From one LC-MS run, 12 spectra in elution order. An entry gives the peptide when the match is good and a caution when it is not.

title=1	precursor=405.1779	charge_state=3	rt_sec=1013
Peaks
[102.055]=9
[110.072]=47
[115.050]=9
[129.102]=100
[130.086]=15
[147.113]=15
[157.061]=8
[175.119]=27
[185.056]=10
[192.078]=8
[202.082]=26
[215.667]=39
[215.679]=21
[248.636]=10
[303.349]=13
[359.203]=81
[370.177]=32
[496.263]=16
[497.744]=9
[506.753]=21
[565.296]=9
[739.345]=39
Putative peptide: SNSGEGGEHPSR, probable
Ion assignments: 102.055 = E immonium | 110.072 = H immonium | 115.050 = int. GG | 175.119 = y(1) | 185.056 = b(2)-NH3 | 202.082 = b(2) | 248.636 = y(4)(2+) | 359.203 = y(3) | 370.177 = y(7)(2+) | 496.263 = y(4) | 739.345 = y(7)

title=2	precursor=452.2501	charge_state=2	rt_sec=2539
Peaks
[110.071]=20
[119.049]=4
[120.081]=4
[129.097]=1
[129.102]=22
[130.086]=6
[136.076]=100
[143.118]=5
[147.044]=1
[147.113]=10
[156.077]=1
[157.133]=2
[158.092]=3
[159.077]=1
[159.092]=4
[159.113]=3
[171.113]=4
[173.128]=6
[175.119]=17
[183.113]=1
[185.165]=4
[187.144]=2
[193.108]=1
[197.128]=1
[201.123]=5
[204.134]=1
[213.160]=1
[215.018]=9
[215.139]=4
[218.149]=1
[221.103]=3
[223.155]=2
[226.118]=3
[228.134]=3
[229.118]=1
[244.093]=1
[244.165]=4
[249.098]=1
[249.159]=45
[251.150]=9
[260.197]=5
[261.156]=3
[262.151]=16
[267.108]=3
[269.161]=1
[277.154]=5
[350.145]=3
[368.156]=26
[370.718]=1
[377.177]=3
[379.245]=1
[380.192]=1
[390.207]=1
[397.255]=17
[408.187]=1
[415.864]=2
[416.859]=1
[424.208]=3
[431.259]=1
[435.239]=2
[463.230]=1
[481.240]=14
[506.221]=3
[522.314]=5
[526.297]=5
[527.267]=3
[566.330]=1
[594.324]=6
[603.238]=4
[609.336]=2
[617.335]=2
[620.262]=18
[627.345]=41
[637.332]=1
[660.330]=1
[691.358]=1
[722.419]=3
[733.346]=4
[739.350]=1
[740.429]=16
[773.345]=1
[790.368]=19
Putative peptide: YLTEHLK, secure
Ion assignments: 110.071 = H immonium | 129.102 = y(1)-H2O | 130.086 = y(1)-NH3 | 136.076 = Y immonium | 147.113 = y(1) | 187.144 = int. LT-CO | 197.128 = int. LT-H2O | 215.139 = int. LT | 223.155 = int. HL-CO | 249.098 = int. EH-H2O | 249.159 = a(2) | 251.150 = int. HL | 260.197 = y(2) | 267.108 = int. EH | 277.154 = b(2) | 350.145 = int. TEH-H2O | 368.156 = int. TEH | 370.718 = y(6)(2+) | 379.245 = y(3)-H2O | 380.192 = int. EHL | 397.255 = y(3) | 481.240 = int. LTEH | 526.297 = y(4) | 609.336 = y(5)-H2O | 627.345 = y(5) | 722.419 = y(6)-H2O | 740.429 = y(6)

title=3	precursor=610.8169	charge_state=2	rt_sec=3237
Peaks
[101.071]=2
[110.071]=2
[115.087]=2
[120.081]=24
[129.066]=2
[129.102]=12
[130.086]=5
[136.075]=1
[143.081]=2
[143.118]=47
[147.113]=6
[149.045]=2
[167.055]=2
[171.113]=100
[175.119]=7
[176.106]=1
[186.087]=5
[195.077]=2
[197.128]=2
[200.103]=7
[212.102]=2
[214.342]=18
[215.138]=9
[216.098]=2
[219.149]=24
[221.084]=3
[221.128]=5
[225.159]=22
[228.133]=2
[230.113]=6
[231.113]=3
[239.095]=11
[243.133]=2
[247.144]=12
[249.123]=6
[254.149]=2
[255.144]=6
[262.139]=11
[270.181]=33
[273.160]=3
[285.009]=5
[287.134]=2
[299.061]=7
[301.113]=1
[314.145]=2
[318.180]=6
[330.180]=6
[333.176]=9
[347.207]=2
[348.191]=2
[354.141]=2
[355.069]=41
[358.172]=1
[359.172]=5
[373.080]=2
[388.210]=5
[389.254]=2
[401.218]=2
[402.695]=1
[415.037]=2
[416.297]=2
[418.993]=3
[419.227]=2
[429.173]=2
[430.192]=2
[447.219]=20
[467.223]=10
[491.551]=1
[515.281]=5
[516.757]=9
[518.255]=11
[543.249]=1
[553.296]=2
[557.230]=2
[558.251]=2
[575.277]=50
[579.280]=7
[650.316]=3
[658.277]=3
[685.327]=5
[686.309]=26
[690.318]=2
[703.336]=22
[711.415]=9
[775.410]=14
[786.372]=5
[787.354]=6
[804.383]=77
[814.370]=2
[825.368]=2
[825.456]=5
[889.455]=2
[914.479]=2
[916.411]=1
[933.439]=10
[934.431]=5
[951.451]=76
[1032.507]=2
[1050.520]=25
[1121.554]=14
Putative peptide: VAVFTQGANADK, secure
Ion assignments: 101.071 = Q immonium | 120.081 = F immonium | 129.066 = int. GA | 129.102 = y(1)-H2O | 130.086 = y(1)-NH3 | 143.118 = a(2) | 147.113 = y(1) | 171.113 = b(2) | 186.087 = int. QG | 212.102 = int. TQ-H2O | 219.149 = int. VF-CO | 221.128 = int. FT-CO | 230.113 = int. TQ | 231.113 = int. FT-H2O | 247.144 = int. VF | 249.123 = int. FT | 262.139 = y(2) | 270.181 = b(3) | 287.134 = int. TQG | 301.113 = int. NAD | 314.145 = int. GANA | 318.180 = int. AVF | 330.180 = int. VFT-H2O | 333.176 = y(3) | 348.191 = int. VFT | 358.172 = int. TQGA | 402.695 = y(8)(2+) | 419.227 = int. AVFT | 430.192 = y(4)-NH3 | 447.219 = y(4) | 467.223 = y(9)-H2O(2+) | 516.757 = y(10)-H2O(2+) | 518.255 = y(5) | 558.251 = y(6)-NH3 | 575.277 = y(6) | 685.327 = y(7)-H2O | 686.309 = y(7)-NH3 | 703.336 = y(7) | 786.372 = y(8)-H2O | 787.354 = y(8)-NH3 | 804.383 = y(8) | 933.439 = y(9)-H2O | 934.431 = y(9)-NH3 | 951.451 = y(9) | 1032.507 = y(10)-H2O | 1050.520 = y(10) | 1121.554 = y(11)

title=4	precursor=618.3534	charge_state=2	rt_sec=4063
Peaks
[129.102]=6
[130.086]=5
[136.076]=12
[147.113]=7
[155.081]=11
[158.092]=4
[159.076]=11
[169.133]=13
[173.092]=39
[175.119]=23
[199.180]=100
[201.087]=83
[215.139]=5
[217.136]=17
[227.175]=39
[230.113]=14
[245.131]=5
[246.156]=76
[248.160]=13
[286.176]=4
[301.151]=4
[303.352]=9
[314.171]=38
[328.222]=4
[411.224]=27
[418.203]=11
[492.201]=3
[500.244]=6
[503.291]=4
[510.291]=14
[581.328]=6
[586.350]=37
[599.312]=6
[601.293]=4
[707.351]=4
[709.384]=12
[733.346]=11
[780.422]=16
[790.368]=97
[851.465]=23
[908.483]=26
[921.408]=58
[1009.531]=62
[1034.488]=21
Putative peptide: LITGAAQAVYTK, secure
Ion assignments: 129.102 = y(1)-H2O | 130.086 = y(1)-NH3 | 136.076 = Y immonium | 147.113 = y(1) | 199.180 = a(2) | 227.175 = b(2) | 230.113 = int. TGA | 248.160 = y(2) | 301.151 = int. TGAA | 328.222 = b(3) | 411.224 = y(3) | 510.291 = y(4) | 581.328 = y(5) | 709.384 = y(6) | 780.422 = y(7) | 851.465 = y(8) | 908.483 = y(9) | 1009.531 = y(10)

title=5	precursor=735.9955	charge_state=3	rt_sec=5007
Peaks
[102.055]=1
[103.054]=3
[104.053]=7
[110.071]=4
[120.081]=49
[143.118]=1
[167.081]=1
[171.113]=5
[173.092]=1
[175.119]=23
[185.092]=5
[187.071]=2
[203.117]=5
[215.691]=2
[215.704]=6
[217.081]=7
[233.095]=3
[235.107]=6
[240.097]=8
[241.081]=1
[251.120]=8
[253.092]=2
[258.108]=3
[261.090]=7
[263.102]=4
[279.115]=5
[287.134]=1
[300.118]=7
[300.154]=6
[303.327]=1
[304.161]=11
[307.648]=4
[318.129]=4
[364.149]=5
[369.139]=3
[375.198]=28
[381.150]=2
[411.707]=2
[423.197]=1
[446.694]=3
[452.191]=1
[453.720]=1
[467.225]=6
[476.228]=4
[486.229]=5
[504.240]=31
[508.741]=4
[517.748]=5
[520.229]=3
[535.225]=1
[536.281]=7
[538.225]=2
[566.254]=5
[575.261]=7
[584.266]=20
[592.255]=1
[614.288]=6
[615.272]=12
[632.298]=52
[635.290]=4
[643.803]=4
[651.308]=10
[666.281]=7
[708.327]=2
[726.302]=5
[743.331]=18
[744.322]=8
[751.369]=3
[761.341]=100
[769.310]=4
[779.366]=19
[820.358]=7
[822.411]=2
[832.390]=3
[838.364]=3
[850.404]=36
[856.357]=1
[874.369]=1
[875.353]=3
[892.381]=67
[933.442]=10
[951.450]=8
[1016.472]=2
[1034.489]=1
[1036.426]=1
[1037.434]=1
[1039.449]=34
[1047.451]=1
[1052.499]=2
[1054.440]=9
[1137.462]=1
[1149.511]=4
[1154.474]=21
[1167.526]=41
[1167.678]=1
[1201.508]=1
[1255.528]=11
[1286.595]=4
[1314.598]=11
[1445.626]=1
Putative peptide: IGEVHDGAATTDFMEQEAER, secure
Ion assignments: 102.055 = E immonium | 104.053 = M immonium | 110.071 = H immonium | 120.081 = F immonium | 143.118 = a(2) | 171.113 = b(2) | 173.092 = int. AT | 175.119 = y(1) | 187.071 = int. GE | 217.081 = int. TD | 233.095 = int. ME-CO | 235.107 = int. DF-CO | 240.097 = int. EQ-H2O | 251.120 = int. FM-CO | 253.092 = int. HD | 258.108 = int. EQ | 261.090 = int. ME | 263.102 = int. DF | 279.115 = int. FM | 287.134 = y(2)-NH3 | 300.118 = int. TTD-H2O | 300.154 = b(3) | 304.161 = y(2) | 307.648 = y(5)-H2O(2+) | 318.129 = int. TTD | 364.149 = int. TDF | 375.198 = y(3) | 381.150 = int. HDGA | 423.197 = int. GEVH | 446.694 = y(7)(2+) | 467.225 = b(10)-H2O(2+) | 476.228 = b(10)(2+) | 486.229 = y(4)-H2O | 504.240 = y(4) | 517.748 = b(11)-H2O(2+) | 520.229 = y(8)(2+) | 536.281 = b(5) | 575.261 = b(12)-H2O(2+) | 584.266 = b(12)(2+) | 614.288 = y(5)-H2O | 615.272 = y(5)-NH3 | 632.298 = y(5) | 651.308 = b(6) | 708.327 = b(7) | 743.331 = y(6)-H2O | 751.369 = a(8) | 761.341 = y(6) | 779.366 = b(8) | 822.411 = a(9) | 832.390 = b(9)-H2O | 850.404 = b(9) | 874.369 = y(7)-H2O | 875.353 = y(7)-NH3 | 892.381 = y(7) | 933.442 = b(10)-H2O | 951.450 = b(10) | 1034.489 = b(11)-H2O | 1039.449 = y(8) | 1052.499 = b(11) | 1149.511 = b(12)-H2O | 1154.474 = y(9) | 1167.526 = b(12) | 1255.528 = y(10) | 1286.595 = a(13) | 1314.598 = b(13) | 1445.626 = b(14)

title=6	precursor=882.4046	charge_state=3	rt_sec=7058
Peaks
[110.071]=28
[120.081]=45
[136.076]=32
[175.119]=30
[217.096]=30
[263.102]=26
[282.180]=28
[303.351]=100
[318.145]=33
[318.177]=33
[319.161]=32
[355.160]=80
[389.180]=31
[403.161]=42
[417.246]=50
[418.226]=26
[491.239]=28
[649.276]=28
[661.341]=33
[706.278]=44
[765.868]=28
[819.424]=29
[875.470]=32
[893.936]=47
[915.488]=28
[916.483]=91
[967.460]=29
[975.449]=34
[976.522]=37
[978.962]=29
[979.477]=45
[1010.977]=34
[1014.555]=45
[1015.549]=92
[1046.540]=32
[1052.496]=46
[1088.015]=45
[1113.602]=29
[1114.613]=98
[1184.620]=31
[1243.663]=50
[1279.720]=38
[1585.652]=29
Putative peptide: FSTAAM(ox)SM(ox)GSISEEAHTTLAVAMNR, probable
Ion assignments: 110.071 = H immonium | 120.081 = F immonium | 175.119 = y(1) | 217.096 = b(2)-H2O | 318.145 = b(3)-H2O | 389.180 = b(4)-H2O | 491.239 = y(4) | 661.341 = y(6) | 875.470 = y(8) | 893.936 = y(17)(2+) | 967.460 = y(18)(2+) | 976.522 = y(9) | 1010.977 = y(19)(2+) | 1113.602 = y(10) | 1184.620 = y(11)

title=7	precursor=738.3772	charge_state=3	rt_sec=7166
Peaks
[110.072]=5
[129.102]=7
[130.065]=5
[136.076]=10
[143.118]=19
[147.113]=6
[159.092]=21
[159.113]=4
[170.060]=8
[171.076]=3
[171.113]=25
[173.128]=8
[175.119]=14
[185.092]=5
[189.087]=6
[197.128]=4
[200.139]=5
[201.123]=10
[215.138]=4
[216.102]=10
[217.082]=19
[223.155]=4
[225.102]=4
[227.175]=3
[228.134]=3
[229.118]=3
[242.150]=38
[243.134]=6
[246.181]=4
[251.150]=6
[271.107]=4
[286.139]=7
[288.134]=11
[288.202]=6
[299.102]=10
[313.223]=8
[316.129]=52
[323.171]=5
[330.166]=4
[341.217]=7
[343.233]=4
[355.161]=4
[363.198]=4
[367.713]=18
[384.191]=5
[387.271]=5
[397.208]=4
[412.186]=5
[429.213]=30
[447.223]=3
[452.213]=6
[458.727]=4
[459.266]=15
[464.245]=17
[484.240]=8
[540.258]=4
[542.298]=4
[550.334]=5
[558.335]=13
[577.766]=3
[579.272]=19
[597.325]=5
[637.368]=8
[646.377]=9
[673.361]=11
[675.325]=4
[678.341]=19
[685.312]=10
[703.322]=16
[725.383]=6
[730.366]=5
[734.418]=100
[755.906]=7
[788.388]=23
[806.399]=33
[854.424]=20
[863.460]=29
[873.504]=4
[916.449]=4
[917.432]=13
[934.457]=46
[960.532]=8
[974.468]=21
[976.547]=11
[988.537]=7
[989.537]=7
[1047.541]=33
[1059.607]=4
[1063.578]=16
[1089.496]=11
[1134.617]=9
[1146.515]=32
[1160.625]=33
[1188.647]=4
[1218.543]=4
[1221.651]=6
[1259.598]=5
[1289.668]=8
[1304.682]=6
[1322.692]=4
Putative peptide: HIMASYPPQEVSNITGIEVK, probable
Ion assignments: 110.072 = H immonium | 129.102 = y(1)-H2O | 136.076 = Y immonium | 147.113 = y(1) | 223.155 = a(2) | 246.181 = y(2) | 251.150 = b(2) | 540.258 = b(5) | 577.766 = b(10)(2+) | 646.377 = y(6) | 675.325 = a(6) | 685.312 = b(6)-H2O | 703.322 = b(6) | 755.906 = y(14)(2+) | 873.504 = y(8) | 960.532 = y(9) | 1059.607 = y(10) | 1188.647 = y(11)

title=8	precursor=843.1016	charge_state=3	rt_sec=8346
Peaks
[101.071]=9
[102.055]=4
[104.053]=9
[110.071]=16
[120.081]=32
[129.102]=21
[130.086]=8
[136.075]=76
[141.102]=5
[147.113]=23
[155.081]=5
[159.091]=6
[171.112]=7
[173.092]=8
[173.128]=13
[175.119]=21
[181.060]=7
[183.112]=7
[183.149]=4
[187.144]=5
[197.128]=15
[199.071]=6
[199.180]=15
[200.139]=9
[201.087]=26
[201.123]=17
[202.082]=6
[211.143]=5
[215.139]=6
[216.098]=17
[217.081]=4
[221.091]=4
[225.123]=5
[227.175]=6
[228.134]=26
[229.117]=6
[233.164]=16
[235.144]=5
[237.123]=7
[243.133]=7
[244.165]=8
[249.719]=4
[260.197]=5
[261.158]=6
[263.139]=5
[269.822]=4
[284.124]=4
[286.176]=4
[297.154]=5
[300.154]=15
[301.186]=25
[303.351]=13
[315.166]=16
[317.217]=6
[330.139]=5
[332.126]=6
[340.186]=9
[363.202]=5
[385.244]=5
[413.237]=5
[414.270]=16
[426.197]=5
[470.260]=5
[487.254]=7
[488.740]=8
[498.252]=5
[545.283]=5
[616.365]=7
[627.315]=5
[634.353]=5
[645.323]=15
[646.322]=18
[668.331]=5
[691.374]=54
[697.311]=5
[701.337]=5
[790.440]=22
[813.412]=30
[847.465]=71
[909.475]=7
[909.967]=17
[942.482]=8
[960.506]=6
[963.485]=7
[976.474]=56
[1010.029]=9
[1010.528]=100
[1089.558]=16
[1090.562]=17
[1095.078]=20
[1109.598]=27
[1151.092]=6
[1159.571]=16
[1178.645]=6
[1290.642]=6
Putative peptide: FPIESAPAYLNSQVYGVGGYLGPK, uncertain or FPIESAPAYINSQVYGVGGYLGPK, uncertain
The sequence fits with Ile and with Leu.
Ion assignments under the best match: 101.071 = Q immonium | 102.055 = E immonium | 120.081 = F immonium | 129.102 = y(1)-H2O | 130.086 = y(1)-NH3 | 136.075 = Y immonium | 147.113 = y(1) | 155.081 = int. GP | 171.112 = int. LG | 183.149 = int. PI-CO | 199.071 = int. ES-H2O | 200.139 = int. LN-CO | 202.082 = int. NS | 211.143 = int. PI | 215.139 = int. IE-CO | 216.098 = int. SQ | 217.081 = int. ES | 221.091 = int. YG | 225.123 = int. IE-H2O | 228.134 = int. LN | 235.144 = int. VY-CO | 243.133 = int. IE | 244.165 = y(2) | 263.139 = int. VY | 297.154 = int. LNS-H2O | 301.186 = y(3) | 315.166 = int. LNS | 330.139 = int. NSQ | 340.186 = int. PIE | 414.270 = y(4) | 487.254 = b(4) | 498.252 = int. PIESA | 627.315 = b(6)-H2O | 634.353 = y(6) | 645.323 = b(6) | 646.322 = int. PAYLNS | 691.374 = y(7) | 790.440 = y(8) | 813.412 = b(8) | 847.465 = y(9) | 976.474 = b(9) | 1010.528 = y(10) | 1089.558 = b(10) | 1090.562 = b(10) isotope | 1109.598 = y(11) | 1290.642 = b(12)

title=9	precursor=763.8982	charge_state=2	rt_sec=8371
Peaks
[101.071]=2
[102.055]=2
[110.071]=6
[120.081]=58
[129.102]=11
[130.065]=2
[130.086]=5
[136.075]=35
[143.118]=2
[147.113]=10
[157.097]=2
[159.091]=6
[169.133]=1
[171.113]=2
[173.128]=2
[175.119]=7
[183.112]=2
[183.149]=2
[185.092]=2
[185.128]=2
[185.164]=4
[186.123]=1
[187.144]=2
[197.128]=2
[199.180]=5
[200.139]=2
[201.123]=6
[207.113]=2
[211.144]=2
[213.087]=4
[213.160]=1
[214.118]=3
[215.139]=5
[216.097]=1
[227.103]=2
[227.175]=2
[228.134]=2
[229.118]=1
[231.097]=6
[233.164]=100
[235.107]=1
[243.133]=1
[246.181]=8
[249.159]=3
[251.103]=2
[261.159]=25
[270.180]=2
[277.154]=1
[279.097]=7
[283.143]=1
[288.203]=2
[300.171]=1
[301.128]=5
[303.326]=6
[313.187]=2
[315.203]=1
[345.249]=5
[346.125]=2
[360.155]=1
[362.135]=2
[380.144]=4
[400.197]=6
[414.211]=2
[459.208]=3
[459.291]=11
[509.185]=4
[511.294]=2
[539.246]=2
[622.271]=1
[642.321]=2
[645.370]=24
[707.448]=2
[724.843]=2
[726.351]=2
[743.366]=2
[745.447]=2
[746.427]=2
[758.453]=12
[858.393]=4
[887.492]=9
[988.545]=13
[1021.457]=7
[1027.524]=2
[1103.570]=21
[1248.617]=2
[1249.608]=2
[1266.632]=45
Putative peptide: FIYDTEIWNVVK, secure
Ion assignments: 102.055 = E immonium | 120.081 = F immonium | 129.102 = y(1)-H2O | 130.086 = y(1)-NH3 | 136.075 = Y immonium | 147.113 = y(1) | 159.091 = W immonium | 186.123 = int. NV-CO | 213.087 = int. TE-H2O | 214.118 = int. NV | 215.139 = int. EI-CO | 231.097 = int. TE | 233.164 = a(2) | 243.133 = int. EI | 246.181 = y(2) | 249.159 = int. IY-CO | 251.103 = int. YD-CO | 261.159 = b(2) | 277.154 = int. IY | 279.097 = int. YD | 300.171 = int. IW | 301.128 = int. WN | 313.187 = int. NVV | 345.249 = y(3) | 346.125 = int. DTE | 362.135 = int. YDT-H2O | 380.144 = int. YDT | 400.197 = int. WNV | 414.211 = int. IWN | 459.208 = int. DTEI | 459.291 = y(4) | 509.185 = int. YDTE | 539.246 = b(4) | 645.370 = y(5) | 758.453 = y(6) | 887.492 = y(7) | 988.545 = y(8) | 1103.570 = y(9) | 1248.617 = y(10)-H2O | 1249.608 = y(10)-NH3 | 1266.632 = y(10)

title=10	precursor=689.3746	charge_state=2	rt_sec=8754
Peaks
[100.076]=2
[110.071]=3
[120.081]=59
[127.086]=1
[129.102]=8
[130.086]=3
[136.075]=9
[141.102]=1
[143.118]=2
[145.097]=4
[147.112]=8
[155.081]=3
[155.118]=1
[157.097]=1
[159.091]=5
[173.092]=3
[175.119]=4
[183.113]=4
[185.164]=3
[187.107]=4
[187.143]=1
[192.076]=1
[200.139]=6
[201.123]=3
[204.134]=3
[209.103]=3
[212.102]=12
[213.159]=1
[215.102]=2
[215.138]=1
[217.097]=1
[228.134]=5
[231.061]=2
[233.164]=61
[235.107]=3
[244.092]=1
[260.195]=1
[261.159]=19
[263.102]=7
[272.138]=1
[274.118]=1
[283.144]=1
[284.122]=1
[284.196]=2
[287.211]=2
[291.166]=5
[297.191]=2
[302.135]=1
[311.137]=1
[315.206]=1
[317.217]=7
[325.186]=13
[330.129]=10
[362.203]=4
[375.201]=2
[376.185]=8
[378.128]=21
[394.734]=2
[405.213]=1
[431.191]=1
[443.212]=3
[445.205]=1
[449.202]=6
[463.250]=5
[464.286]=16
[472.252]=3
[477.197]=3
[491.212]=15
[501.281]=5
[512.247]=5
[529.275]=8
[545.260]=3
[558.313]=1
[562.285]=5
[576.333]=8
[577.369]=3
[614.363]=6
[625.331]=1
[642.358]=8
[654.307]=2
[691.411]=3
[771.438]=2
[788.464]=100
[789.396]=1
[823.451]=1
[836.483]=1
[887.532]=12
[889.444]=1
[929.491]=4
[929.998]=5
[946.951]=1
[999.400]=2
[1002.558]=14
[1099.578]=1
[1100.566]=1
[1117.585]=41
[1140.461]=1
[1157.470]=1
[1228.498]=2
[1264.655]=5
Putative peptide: LFDDVPNIFGIK, secure
Ion assignments: 120.081 = F immonium | 129.102 = y(1)-H2O | 130.086 = y(1)-NH3 | 147.112 = y(1) | 187.107 = int. DV-CO | 200.139 = int. NI-CO | 212.102 = int. PN | 215.102 = int. DV | 228.134 = int. NI | 231.061 = int. DD | 233.164 = a(2) | 235.107 = int. FD-CO | 260.195 = y(2) | 261.159 = b(2) | 263.102 = int. FD | 317.217 = y(3) | 325.186 = int. PNI | 330.129 = int. DDV | 375.201 = int. NIF | 376.185 = b(3) | 378.128 = int. FDD | 394.734 = y(7)(2+) | 464.286 = y(4) | 472.252 = int. PNIF | 477.197 = int. FDDV | 491.212 = b(4) | 529.275 = int. PNIFG | 577.369 = y(5) | 642.358 = int. PNIFGI | 691.411 = y(6) | 771.438 = y(7)-NH3 | 788.464 = y(7) | 887.532 = y(8) | 1002.558 = y(9) | 1099.578 = y(10)-H2O | 1100.566 = y(10)-NH3 | 1117.585 = y(10) | 1264.655 = y(11)

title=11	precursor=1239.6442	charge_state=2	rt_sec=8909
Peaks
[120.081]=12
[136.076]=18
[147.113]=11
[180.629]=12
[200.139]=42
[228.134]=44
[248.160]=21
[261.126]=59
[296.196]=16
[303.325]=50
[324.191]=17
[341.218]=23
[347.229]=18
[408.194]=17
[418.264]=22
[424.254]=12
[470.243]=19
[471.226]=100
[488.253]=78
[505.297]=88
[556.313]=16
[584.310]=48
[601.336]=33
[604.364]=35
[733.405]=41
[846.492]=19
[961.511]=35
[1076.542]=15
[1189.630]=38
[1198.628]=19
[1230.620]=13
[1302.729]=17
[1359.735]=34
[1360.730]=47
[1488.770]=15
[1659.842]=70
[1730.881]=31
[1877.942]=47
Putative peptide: QVIM(ox)IFAGNEGLLDDIEVSAVTK, secure
Ion assignments: 120.081 = F immonium | 147.113 = y(1) | 200.139 = a(2) | 228.134 = b(2) | 248.160 = y(2) | 261.126 = int. IM(ox) | 324.191 = b(3)-NH3 | 341.218 = b(3) | 347.229 = y(3) | 408.194 = int. M(ox)IF | 418.264 = y(4) | 424.254 = b(4)-CH4SO | 470.243 = b(4)-H2O | 471.226 = b(4)-NH3 | 488.253 = b(4) | 505.297 = y(5) | 584.310 = b(5)-NH3 | 601.336 = b(5) | 604.364 = y(6) | 733.405 = y(7) | 846.492 = y(8) | 961.511 = y(9) | 1076.542 = y(10) | 1189.630 = y(11) | 1359.735 = y(13) | 1360.730 = y(13) isotope | 1488.770 = y(14) | 1659.842 = y(16) | 1730.881 = y(17) | 1877.942 = y(18)

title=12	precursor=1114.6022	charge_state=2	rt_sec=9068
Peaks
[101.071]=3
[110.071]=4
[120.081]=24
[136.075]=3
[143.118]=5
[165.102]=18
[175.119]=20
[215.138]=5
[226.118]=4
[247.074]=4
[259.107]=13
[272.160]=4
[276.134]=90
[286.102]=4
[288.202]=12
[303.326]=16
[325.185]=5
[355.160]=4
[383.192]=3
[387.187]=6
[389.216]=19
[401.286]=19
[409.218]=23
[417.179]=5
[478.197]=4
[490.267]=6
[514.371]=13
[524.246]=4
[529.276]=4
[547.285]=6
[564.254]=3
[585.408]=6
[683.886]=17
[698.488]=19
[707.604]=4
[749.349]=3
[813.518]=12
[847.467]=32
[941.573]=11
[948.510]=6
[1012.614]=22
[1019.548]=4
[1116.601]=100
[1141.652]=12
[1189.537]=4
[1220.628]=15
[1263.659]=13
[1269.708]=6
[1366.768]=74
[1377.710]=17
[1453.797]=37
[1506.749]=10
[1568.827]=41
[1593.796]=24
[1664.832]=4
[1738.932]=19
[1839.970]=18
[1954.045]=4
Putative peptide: FQITGLDSPQEAQDLALLLR, secure
Ion assignments: 101.071 = Q immonium | 120.081 = F immonium | 175.119 = y(1) | 215.138 = int. IT | 226.118 = int. PQ | 259.107 = b(2)-NH3 | 272.160 = int. ITG | 276.134 = b(2) | 288.202 = y(2) | 355.160 = int. PQE | 387.187 = int. TGLD | 389.216 = b(3) | 401.286 = y(3) | 490.267 = b(4) | 514.371 = y(4) | 529.276 = b(5)-H2O | 547.285 = b(5) | 585.408 = y(5) | 683.886 = y(12)(2+) | 698.488 = y(6) | 813.518 = y(7) | 941.573 = y(8) | 1012.614 = y(9) | 1141.652 = y(10) | 1269.708 = y(11) | 1366.768 = y(12) | 1453.797 = y(13) | 1568.827 = y(14) | 1738.932 = y(16) | 1839.970 = y(17)

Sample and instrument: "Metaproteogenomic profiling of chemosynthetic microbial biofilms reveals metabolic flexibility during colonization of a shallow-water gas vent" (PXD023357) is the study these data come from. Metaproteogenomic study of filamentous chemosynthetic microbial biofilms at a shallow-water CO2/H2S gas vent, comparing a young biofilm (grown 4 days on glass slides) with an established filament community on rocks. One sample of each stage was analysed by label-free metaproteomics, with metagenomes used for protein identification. The sample: organism: microbial mat metagenome (Epsilon- and Gammaproteobacteria); material: filamentous microbial biofilm; setting: shallow-water marine gas vent, about 3 m depth; extract: total protein, Laemmli buffer and urea, in-gel trypsin digest; method: label-free nanoLC-MS/MS, C18, Q Exactive HF, data-dependent acquisition. Digestion: trypsin.